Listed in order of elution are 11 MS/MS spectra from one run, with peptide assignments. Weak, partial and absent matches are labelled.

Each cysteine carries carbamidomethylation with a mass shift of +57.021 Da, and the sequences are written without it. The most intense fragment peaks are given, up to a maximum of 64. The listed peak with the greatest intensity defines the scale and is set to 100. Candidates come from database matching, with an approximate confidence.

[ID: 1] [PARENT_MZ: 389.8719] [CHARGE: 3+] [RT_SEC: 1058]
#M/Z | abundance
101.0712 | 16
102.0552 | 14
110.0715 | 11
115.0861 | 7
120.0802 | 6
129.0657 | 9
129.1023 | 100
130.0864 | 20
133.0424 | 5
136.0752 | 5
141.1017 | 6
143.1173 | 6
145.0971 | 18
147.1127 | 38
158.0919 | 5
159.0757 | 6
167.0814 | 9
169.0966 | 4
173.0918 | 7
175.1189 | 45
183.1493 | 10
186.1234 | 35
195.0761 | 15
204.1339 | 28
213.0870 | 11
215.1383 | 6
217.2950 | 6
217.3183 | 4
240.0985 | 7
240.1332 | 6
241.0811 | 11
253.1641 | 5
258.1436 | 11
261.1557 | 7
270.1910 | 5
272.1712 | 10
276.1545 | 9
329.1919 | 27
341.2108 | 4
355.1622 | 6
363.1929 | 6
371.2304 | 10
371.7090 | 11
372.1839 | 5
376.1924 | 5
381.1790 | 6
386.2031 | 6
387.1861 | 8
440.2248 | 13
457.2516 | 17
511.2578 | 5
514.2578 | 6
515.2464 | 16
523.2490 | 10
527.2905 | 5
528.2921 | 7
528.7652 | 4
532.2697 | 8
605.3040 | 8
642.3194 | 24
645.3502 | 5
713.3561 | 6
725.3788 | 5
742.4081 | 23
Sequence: EE[Dehydrated]GKPLQQEK 45%; or E[Dehydrated]EGKPLQQEK 45%
These differ only in where the modification sits.
Annotation under the best match: 129.1023 (y1-H2O), 147.1127 (y1), 742.4081 (y6), 130.0864 (y1-NH3), 101.0712 (Q immonium), 515.2464 (y4-NH3), 102.0552 (a1), 213.0870 (a2), 241.0811 (b2), 258.1436 (y2-H2O), 371.7090 (y6++), 523.2490 (b5), 276.1545 (y2), 387.1861 (y3-NH3), 532.2697 (y4), 386.2031 (y3-H2O), 514.2578 (y4-H2O), 363.1929 (y6-NH3++), 725.3788 (y6-NH3), 645.3502 (y5)

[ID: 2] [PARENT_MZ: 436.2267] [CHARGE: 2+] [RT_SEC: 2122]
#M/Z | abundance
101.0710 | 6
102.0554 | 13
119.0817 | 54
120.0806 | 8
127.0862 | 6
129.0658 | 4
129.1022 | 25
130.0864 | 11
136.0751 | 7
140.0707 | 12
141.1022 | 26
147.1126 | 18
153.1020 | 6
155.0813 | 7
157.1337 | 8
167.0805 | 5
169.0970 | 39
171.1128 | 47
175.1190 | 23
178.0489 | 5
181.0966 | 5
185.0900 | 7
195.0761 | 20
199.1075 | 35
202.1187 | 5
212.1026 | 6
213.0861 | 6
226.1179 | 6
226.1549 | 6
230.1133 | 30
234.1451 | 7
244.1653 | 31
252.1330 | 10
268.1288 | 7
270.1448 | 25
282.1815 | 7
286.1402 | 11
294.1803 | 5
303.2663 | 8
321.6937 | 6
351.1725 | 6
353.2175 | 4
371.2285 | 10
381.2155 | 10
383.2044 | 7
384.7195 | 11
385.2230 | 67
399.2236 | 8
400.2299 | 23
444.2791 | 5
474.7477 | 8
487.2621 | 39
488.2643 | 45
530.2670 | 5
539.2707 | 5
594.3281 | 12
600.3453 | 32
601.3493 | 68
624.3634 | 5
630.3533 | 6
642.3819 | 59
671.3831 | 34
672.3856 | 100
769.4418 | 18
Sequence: no peptide assigned

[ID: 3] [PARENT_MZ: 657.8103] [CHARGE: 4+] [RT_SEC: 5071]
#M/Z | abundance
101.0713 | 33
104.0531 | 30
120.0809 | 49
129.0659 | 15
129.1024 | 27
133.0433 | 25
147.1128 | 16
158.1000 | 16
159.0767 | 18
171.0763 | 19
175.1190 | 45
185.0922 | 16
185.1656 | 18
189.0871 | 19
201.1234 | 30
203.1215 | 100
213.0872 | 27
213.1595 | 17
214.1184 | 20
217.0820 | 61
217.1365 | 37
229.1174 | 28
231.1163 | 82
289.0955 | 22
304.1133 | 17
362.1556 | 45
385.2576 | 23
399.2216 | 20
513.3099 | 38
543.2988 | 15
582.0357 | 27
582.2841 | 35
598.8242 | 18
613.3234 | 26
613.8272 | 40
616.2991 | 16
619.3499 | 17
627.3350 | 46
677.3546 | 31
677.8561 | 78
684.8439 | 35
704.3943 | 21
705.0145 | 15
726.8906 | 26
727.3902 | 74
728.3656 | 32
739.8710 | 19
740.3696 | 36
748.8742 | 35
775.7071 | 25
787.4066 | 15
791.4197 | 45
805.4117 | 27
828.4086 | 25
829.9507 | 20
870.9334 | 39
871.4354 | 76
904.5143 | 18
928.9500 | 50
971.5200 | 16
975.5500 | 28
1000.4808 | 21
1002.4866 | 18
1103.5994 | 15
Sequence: TN[Deamidated]SPDLDTQSLSHSSGTDRDPLQR 40%
Annotation: 217.0820 (b2), 175.1190 (y1), 513.3099 (y4), 582.2841 (y21++++ M+1), 101.0713 (Q immonium), 582.0357 (y21++++), 828.4086 (y15++), 775.7071 (y21+++), 1000.4808 (y18++), 189.0871 (a2), 304.1133 (b3), 616.2991 (y11++), 705.0145 (y19+++)

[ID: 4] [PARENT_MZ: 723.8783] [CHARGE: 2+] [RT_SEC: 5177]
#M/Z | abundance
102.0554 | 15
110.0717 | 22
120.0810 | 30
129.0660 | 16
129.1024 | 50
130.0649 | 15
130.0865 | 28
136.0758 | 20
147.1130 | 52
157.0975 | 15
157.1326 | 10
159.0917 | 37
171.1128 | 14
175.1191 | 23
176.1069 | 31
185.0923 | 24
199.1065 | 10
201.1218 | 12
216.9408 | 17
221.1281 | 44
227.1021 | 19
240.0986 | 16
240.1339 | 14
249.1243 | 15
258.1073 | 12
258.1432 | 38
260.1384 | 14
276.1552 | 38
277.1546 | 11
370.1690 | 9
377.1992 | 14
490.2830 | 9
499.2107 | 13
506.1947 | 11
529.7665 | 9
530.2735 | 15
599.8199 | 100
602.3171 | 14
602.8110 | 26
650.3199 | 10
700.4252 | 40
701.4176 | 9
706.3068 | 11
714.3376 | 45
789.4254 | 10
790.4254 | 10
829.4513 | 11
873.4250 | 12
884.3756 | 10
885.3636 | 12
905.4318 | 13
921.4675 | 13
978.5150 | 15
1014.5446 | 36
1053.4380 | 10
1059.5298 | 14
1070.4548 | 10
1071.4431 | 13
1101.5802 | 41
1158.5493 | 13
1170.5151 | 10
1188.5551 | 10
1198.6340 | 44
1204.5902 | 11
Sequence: FTPSGQEPILTEK 99%
Molecular formula: C65H103N15O22
Order not fixed by the main ion series: F1-T2, G5-E7, P8-I9
Annotation: 599.8199 (y11++), 147.1130 (y1), 129.1024 (y1-H2O), 221.1281 (a2), 1198.6340 (y11), 1101.5802 (y10), 700.4252 (y6), 258.1432 (y2-H2O), 276.1552 (y2), 1014.5446 (y9), 120.0810 (F immonium), 130.0865 (y1-NH3), 185.0923 (int(PS)), 227.1021 (int(EP)), 240.0986 (int(QE-H2O)), 249.1243 (b2), 157.0975 (int(PS-CO)), 102.0554 (E immonium), 171.1128 (int(TP-CO)), 377.1992 (y3), 258.1073 (int(QE)), 199.1065 (int(TP)), 490.2830 (y4)

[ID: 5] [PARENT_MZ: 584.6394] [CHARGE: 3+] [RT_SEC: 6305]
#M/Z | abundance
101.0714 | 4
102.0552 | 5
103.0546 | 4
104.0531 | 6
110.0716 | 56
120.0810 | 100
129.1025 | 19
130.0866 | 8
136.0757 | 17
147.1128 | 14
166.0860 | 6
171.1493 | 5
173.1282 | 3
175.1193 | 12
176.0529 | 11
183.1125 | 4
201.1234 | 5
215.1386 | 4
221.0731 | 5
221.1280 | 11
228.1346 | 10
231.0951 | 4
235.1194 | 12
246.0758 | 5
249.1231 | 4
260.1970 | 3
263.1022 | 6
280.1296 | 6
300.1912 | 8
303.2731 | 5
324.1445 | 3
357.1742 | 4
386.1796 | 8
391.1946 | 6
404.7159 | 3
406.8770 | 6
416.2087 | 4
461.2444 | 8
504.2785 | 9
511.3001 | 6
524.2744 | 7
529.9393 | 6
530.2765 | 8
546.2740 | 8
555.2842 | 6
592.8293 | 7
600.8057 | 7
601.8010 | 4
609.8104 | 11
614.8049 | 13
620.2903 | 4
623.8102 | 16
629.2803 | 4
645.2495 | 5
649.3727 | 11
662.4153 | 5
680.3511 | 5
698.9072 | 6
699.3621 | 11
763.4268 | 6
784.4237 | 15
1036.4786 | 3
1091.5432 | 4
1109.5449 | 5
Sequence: RPIMSNHTATHILNF 80%
Annotation: 120.0810 (F immonium), 110.0716 (H immonium), 623.8102 (b11++), 614.8049 (b11-H2O++), 175.1193 (b3-H2O++), 699.3621 (b6), 228.1346 (int(LN)), 546.2740 (b10-H2O++), 263.1022 (y2-NH3), 280.1296 (y2), 104.0531 (M immonium), 166.0860 (y1), 555.2842 (b10++), 1109.5449 (b10), 680.3511 (b12++), 1091.5432 (b10-H2O)

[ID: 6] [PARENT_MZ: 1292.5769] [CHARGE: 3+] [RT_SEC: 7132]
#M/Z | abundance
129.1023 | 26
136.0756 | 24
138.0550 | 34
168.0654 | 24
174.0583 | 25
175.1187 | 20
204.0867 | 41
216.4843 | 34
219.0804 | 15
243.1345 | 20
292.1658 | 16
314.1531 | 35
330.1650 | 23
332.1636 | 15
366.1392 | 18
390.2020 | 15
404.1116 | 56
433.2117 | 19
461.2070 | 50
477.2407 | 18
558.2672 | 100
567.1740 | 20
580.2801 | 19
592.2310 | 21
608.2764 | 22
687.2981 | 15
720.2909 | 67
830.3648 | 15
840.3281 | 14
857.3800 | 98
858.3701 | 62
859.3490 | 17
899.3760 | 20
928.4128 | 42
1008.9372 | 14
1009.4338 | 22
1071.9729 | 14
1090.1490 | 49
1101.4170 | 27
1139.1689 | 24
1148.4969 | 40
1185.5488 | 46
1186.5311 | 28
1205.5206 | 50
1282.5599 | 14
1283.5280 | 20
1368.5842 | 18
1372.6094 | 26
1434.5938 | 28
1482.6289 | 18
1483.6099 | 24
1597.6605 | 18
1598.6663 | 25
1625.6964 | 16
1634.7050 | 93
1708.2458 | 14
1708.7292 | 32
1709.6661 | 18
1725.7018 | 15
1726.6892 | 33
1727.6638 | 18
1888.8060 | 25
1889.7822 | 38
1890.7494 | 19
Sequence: MSLEFPTGDSTQPN[Deamidated]GGLSHTGTPKPSGVQMDQPCCR 90%
Molecular formula: C159H251N47O58S4
Order not fixed by the main ion series: M1-S2, P6-N14, G15-L17, S18-T22, P23-K24, P25-D31, P33-C35
Annotation: 1634.7050 (y31++), 720.2909 (y5), 461.2070 (b4), 1185.5488 (y22++), 1148.4969 (b11-H2O), 314.1531 (b3-H2O), 1434.5938 (y12), 330.1650 (int(SLE)), 608.2764 (b5), 592.2310 (y4), 175.1187 (y1), 580.2801 (a5), 433.2117 (a4), 1625.6964 (y31-H2O++), 332.1636 (b3), 830.3648 (y14++), 219.0804 (b2), 390.2020 (int(LEF)), 1071.9729 (y19++), 1282.5599 (y24-H2O++), 1708.2458 (y32++)

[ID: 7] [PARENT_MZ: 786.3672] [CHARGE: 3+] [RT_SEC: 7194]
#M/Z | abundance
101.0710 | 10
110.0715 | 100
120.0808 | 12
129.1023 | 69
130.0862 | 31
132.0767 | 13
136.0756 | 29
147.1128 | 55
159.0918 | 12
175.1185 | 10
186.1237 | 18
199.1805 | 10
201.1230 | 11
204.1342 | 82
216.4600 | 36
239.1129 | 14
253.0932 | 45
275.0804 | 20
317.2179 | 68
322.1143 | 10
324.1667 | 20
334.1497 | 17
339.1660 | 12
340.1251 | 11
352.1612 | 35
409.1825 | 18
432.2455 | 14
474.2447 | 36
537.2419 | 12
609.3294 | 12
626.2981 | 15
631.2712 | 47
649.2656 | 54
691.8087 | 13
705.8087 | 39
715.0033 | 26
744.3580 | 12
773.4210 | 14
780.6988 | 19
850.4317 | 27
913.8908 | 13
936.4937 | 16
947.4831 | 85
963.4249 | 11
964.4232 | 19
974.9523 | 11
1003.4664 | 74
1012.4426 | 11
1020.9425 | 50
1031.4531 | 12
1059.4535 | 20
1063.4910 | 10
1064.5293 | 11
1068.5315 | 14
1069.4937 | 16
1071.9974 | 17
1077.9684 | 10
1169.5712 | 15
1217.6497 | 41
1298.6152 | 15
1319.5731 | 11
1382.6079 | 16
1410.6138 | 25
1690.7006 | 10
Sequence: KAHN[Ammonia-loss]IEDDSRM[Oxidation]NPEFADQIK 20%; or KAHNIEDDSRM[Oxidation]N[Ammonia-loss]PEFADQIK 15%
These differ only in where the modification sits.
Annotation under the best match: 110.0715 (H immonium), 947.4831 (y8), 129.1023 (y1-H2O), 147.1128 (y1), 705.8087 (b12++), 474.2447 (y8++), 130.0862 (y1-NH3), 850.4317 (y7), 1410.6138 (b12), 1382.6079 (a12), 120.0808 (F immonium), 101.0710 (Q immonium)

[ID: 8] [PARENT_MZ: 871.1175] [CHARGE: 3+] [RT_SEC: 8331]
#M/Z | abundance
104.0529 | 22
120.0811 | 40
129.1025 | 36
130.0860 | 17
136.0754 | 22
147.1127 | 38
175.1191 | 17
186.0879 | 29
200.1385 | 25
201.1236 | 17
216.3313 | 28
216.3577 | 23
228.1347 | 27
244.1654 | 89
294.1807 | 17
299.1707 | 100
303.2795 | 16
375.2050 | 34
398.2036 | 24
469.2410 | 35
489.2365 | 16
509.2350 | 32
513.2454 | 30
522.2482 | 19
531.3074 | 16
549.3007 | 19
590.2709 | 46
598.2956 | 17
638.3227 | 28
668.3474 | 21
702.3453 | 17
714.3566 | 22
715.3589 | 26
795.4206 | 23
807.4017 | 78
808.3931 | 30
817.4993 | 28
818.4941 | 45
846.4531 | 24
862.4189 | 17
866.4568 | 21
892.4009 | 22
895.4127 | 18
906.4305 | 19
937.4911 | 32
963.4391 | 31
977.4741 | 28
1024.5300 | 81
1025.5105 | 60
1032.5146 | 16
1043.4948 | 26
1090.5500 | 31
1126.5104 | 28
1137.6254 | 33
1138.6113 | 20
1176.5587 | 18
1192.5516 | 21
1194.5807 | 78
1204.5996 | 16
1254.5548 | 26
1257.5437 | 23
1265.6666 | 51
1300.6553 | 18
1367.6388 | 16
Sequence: QGLP[Oxidation]GPP[Oxidation]GAP[Oxidation]GLNAAGAISAATYSTVPK 65%
Annotation: 299.1707 (b3), 244.1654 (y2), 1024.5300 (y10), 807.4017 (b9), 1265.6666 (y13), 147.1127 (y1), 129.1025 (y1-H2O), 469.2410 (b5), 1137.6254 (y11), 509.2350 (int(P[Oxidation]GPP[Oxidation]GA)), 937.4911 (y9), 1090.5500 (b12), 186.0879 (b2), 977.4741 (b11), 846.4531 (y18++), 398.2036 (int(P[Oxidation]GLN)), 795.4206 (y7), 136.0754 (Y immonium), 866.4568 (y8), 130.0860 (y1-NH3), 531.3074 (y5), 1204.5996 (b13)

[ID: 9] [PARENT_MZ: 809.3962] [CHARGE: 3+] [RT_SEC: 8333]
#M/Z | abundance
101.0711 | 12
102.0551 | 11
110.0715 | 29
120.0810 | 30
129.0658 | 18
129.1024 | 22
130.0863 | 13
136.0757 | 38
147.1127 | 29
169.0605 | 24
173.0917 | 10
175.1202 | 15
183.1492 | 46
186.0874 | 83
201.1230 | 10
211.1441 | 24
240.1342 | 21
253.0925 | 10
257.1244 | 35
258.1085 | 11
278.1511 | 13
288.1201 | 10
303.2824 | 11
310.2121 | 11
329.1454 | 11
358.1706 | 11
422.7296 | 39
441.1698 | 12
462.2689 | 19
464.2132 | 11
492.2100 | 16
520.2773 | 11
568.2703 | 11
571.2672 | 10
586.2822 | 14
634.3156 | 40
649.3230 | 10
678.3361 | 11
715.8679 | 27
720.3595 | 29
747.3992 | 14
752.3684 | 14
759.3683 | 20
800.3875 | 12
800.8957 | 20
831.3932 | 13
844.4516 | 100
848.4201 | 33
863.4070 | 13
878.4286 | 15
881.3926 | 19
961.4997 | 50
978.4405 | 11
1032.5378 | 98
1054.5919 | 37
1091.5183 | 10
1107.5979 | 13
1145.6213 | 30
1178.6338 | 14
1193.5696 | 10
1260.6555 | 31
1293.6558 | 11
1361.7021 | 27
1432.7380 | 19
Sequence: GAEYAPLEEGPEEPLPLGN[Deamidated]TSVR 90%
Molecular formula: C106H164N26O39
Order not fixed by the main ion series: G1-A2, Y4-A5, P6-E8, E9-E13, P14-L15, G18-N19, T20-V22
Annotation: 844.4516 (y8), 634.3156 (y6), 422.7296 (y8++), 136.0757 (Y immonium), 1054.5919 (y10), 462.2689 (y4), 129.0658 (b2), 492.2100 (b5), 175.1202 (y1), 747.3992 (y7), 831.3932 (b8), 101.0711 (a2), 102.0551 (E immonium), 258.1085 (b3), 464.2132 (a5)

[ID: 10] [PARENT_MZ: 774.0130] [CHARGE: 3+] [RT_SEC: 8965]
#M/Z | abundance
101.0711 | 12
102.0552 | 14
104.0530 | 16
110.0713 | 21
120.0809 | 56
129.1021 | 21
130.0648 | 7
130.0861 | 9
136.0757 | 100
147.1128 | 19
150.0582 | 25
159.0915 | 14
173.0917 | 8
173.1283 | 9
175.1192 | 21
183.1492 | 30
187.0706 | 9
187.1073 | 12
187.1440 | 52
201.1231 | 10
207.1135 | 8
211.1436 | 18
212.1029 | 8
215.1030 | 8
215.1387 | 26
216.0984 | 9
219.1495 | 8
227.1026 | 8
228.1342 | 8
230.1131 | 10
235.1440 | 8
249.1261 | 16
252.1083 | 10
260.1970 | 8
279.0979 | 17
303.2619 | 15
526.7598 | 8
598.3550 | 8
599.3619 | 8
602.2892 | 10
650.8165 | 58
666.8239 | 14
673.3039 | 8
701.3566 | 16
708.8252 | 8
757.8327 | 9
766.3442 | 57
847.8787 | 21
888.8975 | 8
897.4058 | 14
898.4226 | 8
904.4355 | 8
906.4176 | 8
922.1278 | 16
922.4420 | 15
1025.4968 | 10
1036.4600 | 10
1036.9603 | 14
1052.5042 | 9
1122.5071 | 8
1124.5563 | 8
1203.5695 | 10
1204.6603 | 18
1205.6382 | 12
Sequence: HNKPLYSFEDNADYVYDVM 90%
Molecular formula: C105H146N24O34S
Order not fixed by the main ion series: H1-N2, K3-N11, Y16-D17
Annotation: 136.0757 (Y immonium), 766.3442 (b13++), 120.0809 (F immonium), 150.0582 (y1), 110.0713 (H immonium), 847.8787 (b14++), 249.1261 (y2), 104.0530 (M immonium), 1036.9603 (b17++ M+1), 102.0552 (E immonium), 897.4058 (b15++), 1036.4600 (b17++), 252.1083 (b2), 757.8327 (b13-NH3++), 673.3039 (b11++), 708.8252 (b12++), 888.8975 (b15-NH3++)

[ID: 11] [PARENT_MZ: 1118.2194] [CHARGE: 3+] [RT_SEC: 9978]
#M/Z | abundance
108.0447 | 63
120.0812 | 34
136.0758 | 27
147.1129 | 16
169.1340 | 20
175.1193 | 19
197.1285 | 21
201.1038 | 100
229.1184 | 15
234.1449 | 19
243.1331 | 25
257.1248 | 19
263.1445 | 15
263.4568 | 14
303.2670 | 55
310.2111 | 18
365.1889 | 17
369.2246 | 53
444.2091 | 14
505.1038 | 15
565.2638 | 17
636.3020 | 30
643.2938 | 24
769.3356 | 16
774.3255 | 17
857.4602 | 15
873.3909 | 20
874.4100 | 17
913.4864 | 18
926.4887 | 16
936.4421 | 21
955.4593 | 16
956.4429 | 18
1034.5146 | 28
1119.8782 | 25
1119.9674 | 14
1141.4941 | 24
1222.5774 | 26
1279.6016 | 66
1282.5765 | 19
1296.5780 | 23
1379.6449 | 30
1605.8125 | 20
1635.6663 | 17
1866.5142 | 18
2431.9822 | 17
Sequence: EAVDDIM[Oxidation]VTLNEAASEVGLVGGMVDAIAEAMSK via the M+1 peak 80%; or EAVDDIM[Oxidation]VTLN[Deamidated]EAASEVGLVGGMVDAIAEAMSK 5%
Deamidation and a 13C precursor both add about 1 Da.
Annotation under the best match: 1279.6016 (y13), 636.3020 (y6), 1034.5146 (y10), 1222.5774 (y12), 643.2938 (b6), 234.1449 (y2), 565.2638 (y5), 365.1889 (y3), 147.1129 (y1)

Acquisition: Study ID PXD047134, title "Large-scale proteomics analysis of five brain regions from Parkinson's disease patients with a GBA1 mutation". Species sampled: Homo sapiens. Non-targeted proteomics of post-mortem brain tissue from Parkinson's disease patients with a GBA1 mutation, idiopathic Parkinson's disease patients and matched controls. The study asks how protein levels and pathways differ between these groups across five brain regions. Sample conditions: material: brain tissue; clinical group: idiopathic Parkinson's disease. enzyme=trypsin. Which instrument and fragmentation? Q Exactive HF and HCD.